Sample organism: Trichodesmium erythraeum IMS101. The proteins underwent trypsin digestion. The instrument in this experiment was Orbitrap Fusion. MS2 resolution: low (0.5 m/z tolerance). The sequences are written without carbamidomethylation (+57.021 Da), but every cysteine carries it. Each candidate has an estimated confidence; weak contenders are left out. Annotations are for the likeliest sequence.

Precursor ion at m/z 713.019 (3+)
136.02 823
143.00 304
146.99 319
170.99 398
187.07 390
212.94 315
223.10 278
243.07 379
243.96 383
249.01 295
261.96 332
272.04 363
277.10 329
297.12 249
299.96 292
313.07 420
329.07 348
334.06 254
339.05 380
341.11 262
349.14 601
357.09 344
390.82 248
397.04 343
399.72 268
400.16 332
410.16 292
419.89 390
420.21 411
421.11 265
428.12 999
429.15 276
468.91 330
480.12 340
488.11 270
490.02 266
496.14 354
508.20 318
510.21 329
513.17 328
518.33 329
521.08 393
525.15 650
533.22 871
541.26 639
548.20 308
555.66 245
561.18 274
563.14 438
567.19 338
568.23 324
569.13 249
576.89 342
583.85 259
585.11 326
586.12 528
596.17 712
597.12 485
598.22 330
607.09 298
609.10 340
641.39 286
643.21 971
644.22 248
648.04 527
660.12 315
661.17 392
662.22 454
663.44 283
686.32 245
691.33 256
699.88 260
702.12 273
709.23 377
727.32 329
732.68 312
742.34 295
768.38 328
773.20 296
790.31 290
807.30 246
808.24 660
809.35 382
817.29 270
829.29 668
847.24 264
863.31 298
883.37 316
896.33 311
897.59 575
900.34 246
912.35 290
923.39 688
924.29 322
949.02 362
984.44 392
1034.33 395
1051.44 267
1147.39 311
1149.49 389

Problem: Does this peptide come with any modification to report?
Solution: Modifications to report: none.

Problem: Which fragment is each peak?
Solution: a2 (143.00), y1 (146.99), b2 (170.99), y2 (261.96), a3 (272.04), b3 (299.96), y3 (349.14), y4 (420.21), b6 (513.17), y5 (533.22), y6 (661.17), b8 (727.32), y7-H2O (790.31), y7 (808.24), y7 iso1 (809.35), b10 (912.35), y8 (923.39), y8 iso1 (924.29), y19^2+ (984.44), y9 (1051.44)

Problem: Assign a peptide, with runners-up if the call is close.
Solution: LGEAAATIANSSQDFQIASDK, probability 99%